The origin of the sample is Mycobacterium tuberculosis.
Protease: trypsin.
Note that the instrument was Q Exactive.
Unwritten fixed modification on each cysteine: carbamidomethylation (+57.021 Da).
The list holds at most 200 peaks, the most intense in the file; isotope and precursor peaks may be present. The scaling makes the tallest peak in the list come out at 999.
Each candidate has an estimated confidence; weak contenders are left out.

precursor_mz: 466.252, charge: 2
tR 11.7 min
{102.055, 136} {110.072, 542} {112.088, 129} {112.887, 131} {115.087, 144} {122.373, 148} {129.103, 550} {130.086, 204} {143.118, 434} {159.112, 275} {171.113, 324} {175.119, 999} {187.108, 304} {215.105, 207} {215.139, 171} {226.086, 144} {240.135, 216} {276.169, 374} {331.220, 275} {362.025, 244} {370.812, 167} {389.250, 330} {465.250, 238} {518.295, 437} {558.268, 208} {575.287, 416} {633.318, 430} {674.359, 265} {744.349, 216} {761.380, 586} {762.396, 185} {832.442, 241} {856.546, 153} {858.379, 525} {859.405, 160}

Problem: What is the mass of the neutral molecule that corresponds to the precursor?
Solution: With 1.00728 as the proton mass, (m/z − 1.00728) × 2 = 930.489 Da.

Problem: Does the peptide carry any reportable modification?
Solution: No, there is none to report.

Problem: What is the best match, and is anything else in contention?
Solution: VASVNTANR
Probability: 99%

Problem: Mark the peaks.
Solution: 175.119 y1 | 761.380 y7 | 143.118 a2 | 575.287 y5 | 171.113 b2 | 674.359 y6 | 832.442 y8 | 240.135 b3-H2O | 744.349 y7-NH3 | 558.268 y5-NH3 | 112.088 imm R-NH3

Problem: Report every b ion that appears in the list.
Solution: b2.

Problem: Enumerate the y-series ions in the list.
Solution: y1, y5, y6, y7 and y8.

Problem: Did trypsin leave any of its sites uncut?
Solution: There are none.

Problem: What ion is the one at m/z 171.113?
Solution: m/z: 171.113 | Ion: b2 | Description: the first 2 residues (VA), charge 1+